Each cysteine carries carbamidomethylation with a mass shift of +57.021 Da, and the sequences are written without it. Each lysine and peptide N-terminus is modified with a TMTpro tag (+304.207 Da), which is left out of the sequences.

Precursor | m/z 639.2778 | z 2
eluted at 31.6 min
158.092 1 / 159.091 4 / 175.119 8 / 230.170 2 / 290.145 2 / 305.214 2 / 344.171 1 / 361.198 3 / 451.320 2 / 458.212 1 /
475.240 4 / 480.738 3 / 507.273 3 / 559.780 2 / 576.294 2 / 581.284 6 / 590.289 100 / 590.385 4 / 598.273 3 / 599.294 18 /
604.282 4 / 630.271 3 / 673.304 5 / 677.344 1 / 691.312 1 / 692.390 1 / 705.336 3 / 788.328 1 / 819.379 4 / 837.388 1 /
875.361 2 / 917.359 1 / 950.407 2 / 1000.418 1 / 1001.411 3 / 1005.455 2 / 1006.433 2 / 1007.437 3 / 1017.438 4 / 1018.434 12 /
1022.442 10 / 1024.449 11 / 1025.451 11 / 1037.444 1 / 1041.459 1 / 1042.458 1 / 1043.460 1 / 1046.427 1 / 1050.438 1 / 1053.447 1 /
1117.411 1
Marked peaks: 158.092 [y1-NH3], 159.091 [immonium W], 175.119 [y1], 305.214 [whole tag], 344.171 [y2-NH3], 361.198 [y2], 458.212 [y3-NH3], 475.240 [y3], 507.273 [b2], 576.294 [b3-H3PO4], 590.289 [prec-H3PO4^2], 604.282 [y4], 630.271 [prec-H2O^2], 673.304 [y5-H3PO4], 705.336 [b4-H3PO4], 788.328 [y6-H3PO4], 819.379 [b5-H3PO4], 917.359 [b5], 1005.455 [b6-H3PO4]
Putative peptide: SDS[Phospho]ENWR (good)
Modified residues: phosphorylation on S3
Elemental formula: C44[13C]7H78N13[15N]2O21P
Calculated mass: 1276.5410 Da
Bond coverage: 5 of 6
Protein match: GRB10-interacting GYF protein 1 (GIGYF1, O75420)
Position in protein: 193-199
Stretches of unproven order: S1-D2

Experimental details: Species of origin: Homo sapiens. Recorded for this sample: run type: fraction series; extract: Fe-NTA phosphopeptide enrichment; fraction: 17. Digest: trypsin. The measurements used Orbitrap Ascend as the mass spectrometer and HCD for fragmentation.